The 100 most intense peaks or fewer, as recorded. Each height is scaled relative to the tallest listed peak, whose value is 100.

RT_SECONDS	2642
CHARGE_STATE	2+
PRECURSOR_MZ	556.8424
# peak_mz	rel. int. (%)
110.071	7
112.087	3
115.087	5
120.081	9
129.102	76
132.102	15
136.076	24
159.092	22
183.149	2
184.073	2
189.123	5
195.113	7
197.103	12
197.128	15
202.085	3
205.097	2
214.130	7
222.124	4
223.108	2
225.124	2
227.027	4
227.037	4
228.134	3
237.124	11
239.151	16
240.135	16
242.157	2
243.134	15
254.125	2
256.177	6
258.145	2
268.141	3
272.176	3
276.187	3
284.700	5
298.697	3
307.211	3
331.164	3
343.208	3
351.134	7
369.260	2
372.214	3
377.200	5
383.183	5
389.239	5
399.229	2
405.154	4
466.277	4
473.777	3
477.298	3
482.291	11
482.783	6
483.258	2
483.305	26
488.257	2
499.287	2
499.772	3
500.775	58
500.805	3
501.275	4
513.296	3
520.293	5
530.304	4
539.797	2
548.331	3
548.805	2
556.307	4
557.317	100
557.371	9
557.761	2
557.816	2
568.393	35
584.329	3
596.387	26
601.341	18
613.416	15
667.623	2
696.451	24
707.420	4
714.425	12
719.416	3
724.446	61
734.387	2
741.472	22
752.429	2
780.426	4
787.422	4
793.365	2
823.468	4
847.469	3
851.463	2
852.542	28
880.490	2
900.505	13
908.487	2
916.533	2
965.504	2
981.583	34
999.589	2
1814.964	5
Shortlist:
* VRINLQKEI	high
Modified residues: none | Calculated mass: 1111.6713 Da | Bonds covered: 7 of 8 | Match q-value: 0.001 | From protein: Caveolin-1 (CAV1, Q03135) | Protein positions: 170-178 | Observed mass: 1111.670 Da | Order taken from the database: V1-R2
What each peak is: 724.446 -> b6; 568.393 -> a5; 981.583 -> b8; 852.542 -> b7; 596.387 -> b5; 483.305 -> b4; 696.451 -> a6; 239.151 -> b2-NH3; 132.102 -> y1; 243.134 -> y2-H2O; 482.291 -> b8-H2O^2; 256.177 -> b2; 482.783 -> b8-NH3^2; 389.239 -> y3; 707.420 -> b6-NH3; 466.277 -> b4-NH3; 548.331 -> parent-NH3^2; 112.087 -> immonium R-NH3; 298.697 -> b5^2; 372.214 -> y3-NH3; 242.157 -> b4^2; 369.260 -> b3; 499.287 -> y4-H2O
Probably co-isolated: GRWLAGRAGGL, 2+, precursor 557.32. Ions: 189.123 -> y2; 214.130 -> b2; 513.296 -> b4; 530.304 -> y6; 584.329 -> b5; 601.341 -> y7; 714.425 -> y8; 900.505 -> y9

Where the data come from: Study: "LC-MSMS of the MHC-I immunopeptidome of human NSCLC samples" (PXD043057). The sample comes from Homo sapiens. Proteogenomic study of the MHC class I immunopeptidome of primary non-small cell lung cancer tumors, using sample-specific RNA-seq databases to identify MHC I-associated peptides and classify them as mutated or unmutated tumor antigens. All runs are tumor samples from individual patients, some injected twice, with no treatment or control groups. Experimental condition: material: lung tumor tissue; clinical group: non-small cell lung carcinoma; extract: MHC class I immunoprecipitation (W6/32), eluted peptides. The peptides were measured without protease digestion. The instrument used was orbitrap.